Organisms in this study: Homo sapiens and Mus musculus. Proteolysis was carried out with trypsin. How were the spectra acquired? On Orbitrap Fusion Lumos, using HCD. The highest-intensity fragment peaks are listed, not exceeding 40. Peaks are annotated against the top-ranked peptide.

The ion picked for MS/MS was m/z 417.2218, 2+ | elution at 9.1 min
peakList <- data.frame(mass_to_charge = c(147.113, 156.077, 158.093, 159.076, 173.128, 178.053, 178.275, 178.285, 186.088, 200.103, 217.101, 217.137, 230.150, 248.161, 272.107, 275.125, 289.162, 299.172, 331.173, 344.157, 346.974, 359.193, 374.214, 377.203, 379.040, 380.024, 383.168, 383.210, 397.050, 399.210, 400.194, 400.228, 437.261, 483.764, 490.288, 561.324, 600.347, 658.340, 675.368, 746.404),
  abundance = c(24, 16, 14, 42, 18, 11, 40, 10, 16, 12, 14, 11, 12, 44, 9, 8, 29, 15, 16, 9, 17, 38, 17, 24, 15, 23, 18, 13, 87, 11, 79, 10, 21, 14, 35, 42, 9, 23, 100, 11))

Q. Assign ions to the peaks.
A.
* 675.368 = y(6)
* 248.161 = y(2)
* 561.324 = y(5)
* 159.076 = b(2)
* 359.193 = y(3)-H2O
* 490.288 = y(4)
* 377.203 = y(3)
* 147.113 = y(1)
* 658.340 = y(6)-NH3
* 186.088 = internal-AN
* 299.172 = internal-NAI
* 158.093 = internal-AN-CO
* 230.150 = y(2)-H2O
* 746.404 = y(7)
* 344.157 = b(4)

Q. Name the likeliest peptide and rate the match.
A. SANAIETK
Confidence in the match: 0.99
Other candidates: none in contention

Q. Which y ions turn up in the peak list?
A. y1, y2, y3, y4, y5, y6 and y7.

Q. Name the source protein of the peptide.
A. Serine/threonine-protein kinase greatwall (MASTL, Q96GX5, Homo sapiens), residues 351 to 358.